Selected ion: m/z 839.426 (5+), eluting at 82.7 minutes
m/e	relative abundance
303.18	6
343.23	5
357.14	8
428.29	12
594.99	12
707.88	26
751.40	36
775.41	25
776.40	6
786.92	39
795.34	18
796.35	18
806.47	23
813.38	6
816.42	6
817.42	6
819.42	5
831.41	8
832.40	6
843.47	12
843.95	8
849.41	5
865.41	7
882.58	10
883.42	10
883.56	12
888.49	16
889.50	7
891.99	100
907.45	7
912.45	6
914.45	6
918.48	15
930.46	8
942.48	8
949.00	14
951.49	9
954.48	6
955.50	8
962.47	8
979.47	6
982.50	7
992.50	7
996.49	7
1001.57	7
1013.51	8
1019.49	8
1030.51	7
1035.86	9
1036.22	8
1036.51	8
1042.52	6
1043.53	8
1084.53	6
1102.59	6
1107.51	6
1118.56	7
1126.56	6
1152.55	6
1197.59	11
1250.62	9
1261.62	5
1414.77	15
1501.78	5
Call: ADTSSQGALVFLSKDYEIENQNPLASPTNTLLGSAKEQR
Estimated confidence: probable
Competing matches: none
Chemical formula: C180H290N50O65
Monoisotopic mass: 4192.0924 Da
Bond coverage: 10 of 38
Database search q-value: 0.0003
Protein: FMR1-interacting protein NUFIP2 (Nufip2, Q5F2E7)
Residues: 601-639
Species: Mus musculus
Stretches of unproven order: A1-V10, F11-N22, P27-T30, G33-E37, Q38-R39
Fragment assignments:
303.18 y2
357.14 b4-H2O
594.99 y17 3+
707.88 y13 2+
751.40 y14 2+
775.41 y7
786.92 y15 2+
813.38 b9-H2O
843.47 y16 2+
888.49 y8
891.99 y17 2+
912.45 b10-H2O
930.46 b10
954.48 b18-H2O 2+
1001.57 y9
1019.49 b19-NH3 2+
1414.77 y13

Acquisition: The sample material stems from Mus musculus. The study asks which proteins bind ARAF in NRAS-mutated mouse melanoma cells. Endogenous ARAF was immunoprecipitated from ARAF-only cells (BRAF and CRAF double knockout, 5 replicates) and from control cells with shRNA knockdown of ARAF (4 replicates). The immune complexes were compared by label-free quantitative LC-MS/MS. Sample conditions: strain: NRAS-mutated mouse melanoma cells; material: cultured melanoma cells; medium: HAM F-12 with 10% fetal bovine serum; extract: anti-ARAF immunoprecipitation, on-bead tryptic digest. Protein digestion was performed with trypsin. Acquisition details: instrument Q Exactive HF-X, fragmentation HCD.